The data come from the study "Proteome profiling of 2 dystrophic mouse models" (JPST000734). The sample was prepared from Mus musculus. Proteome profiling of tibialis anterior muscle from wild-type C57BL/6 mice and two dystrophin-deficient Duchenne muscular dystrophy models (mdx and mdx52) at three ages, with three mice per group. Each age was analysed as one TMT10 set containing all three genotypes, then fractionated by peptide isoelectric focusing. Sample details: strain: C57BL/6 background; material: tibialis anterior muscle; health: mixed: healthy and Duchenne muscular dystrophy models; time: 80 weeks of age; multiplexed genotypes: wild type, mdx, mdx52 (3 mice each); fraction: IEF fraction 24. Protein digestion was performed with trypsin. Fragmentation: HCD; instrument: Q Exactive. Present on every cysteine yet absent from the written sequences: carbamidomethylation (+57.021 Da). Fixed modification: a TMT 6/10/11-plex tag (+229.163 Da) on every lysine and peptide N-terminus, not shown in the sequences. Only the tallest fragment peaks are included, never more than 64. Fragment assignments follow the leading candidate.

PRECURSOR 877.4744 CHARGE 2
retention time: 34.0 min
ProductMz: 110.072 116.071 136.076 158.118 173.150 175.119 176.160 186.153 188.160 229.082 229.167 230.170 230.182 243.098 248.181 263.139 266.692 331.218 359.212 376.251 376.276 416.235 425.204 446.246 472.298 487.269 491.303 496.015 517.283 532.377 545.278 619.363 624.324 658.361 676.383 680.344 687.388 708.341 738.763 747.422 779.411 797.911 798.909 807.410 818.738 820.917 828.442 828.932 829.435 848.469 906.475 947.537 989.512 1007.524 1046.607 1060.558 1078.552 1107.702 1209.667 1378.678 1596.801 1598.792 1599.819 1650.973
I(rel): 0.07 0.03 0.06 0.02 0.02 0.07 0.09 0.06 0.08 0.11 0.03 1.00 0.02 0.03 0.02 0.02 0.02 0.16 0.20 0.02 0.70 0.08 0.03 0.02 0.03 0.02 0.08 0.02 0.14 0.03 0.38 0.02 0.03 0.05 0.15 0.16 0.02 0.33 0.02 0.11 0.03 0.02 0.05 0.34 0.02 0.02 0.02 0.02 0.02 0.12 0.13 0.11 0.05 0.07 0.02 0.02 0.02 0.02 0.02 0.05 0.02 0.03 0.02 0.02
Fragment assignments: 136.076: immonium Y, 230.170: tag ion, 263.139: internal YV, 331.218: a1, 359.212: b1, 376.276: y1, 416.235: b2, 491.303: y2, 517.283: a3, 545.278: b3, 619.363: y3, 676.383: y4, 680.344: a4, 708.341: b4, 747.422: y5, 779.411: a5, 807.410: b5, 848.469: y6, 906.475: b6, 947.537: y7, 989.512: b7-H2O, 1007.524: b7, 1046.607: y8, 1060.558: b8-H2O, 1209.667: y9, 1378.678: b11
Peptide: EGEYVVTAGQDK
Reliability: 99%
PTMs: only the fixed ones
Explained intensity: 78%
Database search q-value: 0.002
Protein match: Titin (Ttn, A2ASS6)
Location: 14589-14600
Protein's organism: Mus musculus
Peptide ends: one end was not made by the enzyme
Residues whose order the peaks leave open: none